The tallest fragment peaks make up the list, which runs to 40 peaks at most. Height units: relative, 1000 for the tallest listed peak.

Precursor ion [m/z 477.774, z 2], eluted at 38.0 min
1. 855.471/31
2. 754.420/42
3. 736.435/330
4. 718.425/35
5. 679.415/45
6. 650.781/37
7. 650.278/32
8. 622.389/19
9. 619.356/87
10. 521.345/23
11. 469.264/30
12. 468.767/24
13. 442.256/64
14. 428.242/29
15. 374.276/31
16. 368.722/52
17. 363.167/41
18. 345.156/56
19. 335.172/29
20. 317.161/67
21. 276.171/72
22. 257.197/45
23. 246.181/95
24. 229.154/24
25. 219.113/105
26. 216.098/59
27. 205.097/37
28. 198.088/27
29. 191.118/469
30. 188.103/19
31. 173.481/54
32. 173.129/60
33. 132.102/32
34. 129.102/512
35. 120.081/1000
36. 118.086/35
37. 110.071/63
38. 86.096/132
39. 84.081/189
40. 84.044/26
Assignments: 118.09 is y1 +V, 246.18 is y2 +K, 374.28 is y3 +K, 521.35 is y4 +F, 622.39 is y5 +T, 679.42 is y6 +G, 736.44 is y7 +G, 368.72 is y7 2+, 442.26 is y8 2+ +F, 219.11 is b2 +AF, 229.15 is y2-NH3, 718.43 is y7-H2O, 191.12 is a2, 468.77 is p-H2O 2+, 469.26 is p-NH3 2+, 198.09 is int(GGT-H2O), 205.10 is int(FG), 216.10 is int(GGT), 257.20 is int(KK), 276.17 is int(FK), 363.17 is int(FGGT), 84.08 is Imm-K-NH3, 120.08 is Imm-F
Proposed peptides: {"AFGGTFKKV": "confident"}
PTMs: none; Backbone bonds with an ion: 8 of 8; Protein: Phospholipid transfer protein (PLTP, P55058); Position in protein: 156-164; Observed mass: 953.533 Da

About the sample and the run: Source species: Homo sapiens. Experimental condition: run type: fraction series; strain: SK-N-MC expressing HLA-A*02:01; material: cells; health: Ewing sarcoma; treatment: interferon gamma; dose: 100 IU/mL; time: 24 h; extract: HLA class I peptides (bb7.2 immunoprecipitation); fraction: 7. Measurement was carried out with no protease digestion. Note that the data were acquired on Orbitrap Fusion with HCD fragmentation.